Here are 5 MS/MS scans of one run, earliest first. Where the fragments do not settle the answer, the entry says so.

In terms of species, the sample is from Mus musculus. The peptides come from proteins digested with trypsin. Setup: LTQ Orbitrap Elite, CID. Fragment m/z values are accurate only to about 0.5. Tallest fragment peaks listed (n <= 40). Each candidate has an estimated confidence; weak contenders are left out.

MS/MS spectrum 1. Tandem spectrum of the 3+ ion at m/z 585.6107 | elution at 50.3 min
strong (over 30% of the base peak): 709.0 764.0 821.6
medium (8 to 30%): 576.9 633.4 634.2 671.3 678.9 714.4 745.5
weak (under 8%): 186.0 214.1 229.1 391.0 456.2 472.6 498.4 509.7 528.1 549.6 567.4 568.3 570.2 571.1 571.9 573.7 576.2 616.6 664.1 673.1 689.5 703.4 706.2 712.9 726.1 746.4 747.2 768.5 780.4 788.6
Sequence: IDVAEEEK[Carbamidomethyl]YDMEVK
Assignment confidence: very low
Not ruled out: IDVAEEEKYDM[Carbamidomethyl]EVK (very low)
Measured neutral mass: 1753.810 Da
Assigned peaks, taking the likeliest candidate:
- b2, 229.1
- b5, 528.1
- y10^2, 678.9
- y11^2, 714.4
- y12^2, 764.0
- y13^2, 821.6

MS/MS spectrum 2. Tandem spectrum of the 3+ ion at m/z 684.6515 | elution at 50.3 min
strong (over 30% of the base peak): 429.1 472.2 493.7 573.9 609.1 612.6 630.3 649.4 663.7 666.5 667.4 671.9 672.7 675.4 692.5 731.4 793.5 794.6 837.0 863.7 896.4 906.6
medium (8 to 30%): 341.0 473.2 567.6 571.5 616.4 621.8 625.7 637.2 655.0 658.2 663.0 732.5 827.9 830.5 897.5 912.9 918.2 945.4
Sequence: KHNN[Deamidated]C[Carbamidomethyl]MAEC[Carbamidomethyl]LTPTIYAK
Assignment confidence: low
Not ruled out: KHN[Deamidated]NC[Carbamidomethyl]MAEC[Carbamidomethyl]LTPTIYAK (very low)
Organism: Mus musculus | Measured neutral mass: 2050.933 Da
Assigned peaks, taking the likeliest candidate:
- b7^2, 429.1
- b8^2, 493.7
- b9^2, 573.9
- b15^3, 612.6
- b10^2, 630.3
- b5-H2O, 637.2
- y6, 692.5
- y7, 793.5
- y7 iso1, 794.6
- y8, 906.6
- b15^2, 918.2

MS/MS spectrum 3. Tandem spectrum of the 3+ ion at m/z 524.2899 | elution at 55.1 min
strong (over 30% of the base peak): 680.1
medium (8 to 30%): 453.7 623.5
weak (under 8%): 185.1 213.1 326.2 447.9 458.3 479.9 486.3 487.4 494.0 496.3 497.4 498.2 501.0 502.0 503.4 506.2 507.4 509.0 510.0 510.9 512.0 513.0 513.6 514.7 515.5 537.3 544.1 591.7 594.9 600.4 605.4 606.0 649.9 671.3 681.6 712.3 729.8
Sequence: LVLGDNSLAIREN[Deamidated]R
Assignment confidence: very low
Not ruled out: LVLGDN[Deamidated]SLAIRENR (very low)
Measured neutral mass: 1569.848 Da
Assigned peaks, taking the likeliest candidate:
- a2, 185.1
- b2, 213.1
- y12^3, 453.7
- y9^2, 537.3
- y10^2, 594.9
- y11^2, 623.5
- y12^2, 680.1

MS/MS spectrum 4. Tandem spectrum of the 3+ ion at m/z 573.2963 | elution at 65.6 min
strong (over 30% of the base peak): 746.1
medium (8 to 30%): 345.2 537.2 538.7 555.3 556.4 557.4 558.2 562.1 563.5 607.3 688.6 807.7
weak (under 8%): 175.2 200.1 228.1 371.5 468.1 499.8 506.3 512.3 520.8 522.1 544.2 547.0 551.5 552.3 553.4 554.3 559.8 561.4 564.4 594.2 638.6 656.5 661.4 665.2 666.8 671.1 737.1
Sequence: NLDYVATSIH[Carbamidomethyl]EAVTK
Assignment confidence: low
Not ruled out: NLDYVATSIHE[Carbamidomethyl]AVTK (very low)
Measured neutral mass: 1716.867 Da
Assigned peaks, taking the likeliest candidate:
- a2, 200.1
- b2, 228.1
- b4, 506.3
- y11^2, 607.3
- y12^2, 688.6
- y13^2, 746.1

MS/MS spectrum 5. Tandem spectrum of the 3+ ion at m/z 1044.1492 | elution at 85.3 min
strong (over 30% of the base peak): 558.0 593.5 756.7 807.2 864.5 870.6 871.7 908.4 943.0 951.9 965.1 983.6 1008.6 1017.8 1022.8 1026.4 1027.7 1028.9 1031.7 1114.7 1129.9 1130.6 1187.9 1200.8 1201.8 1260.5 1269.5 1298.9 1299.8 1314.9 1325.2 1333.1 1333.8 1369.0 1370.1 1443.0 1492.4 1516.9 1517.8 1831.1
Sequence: unknown
Measured neutral mass: 3129.426 Da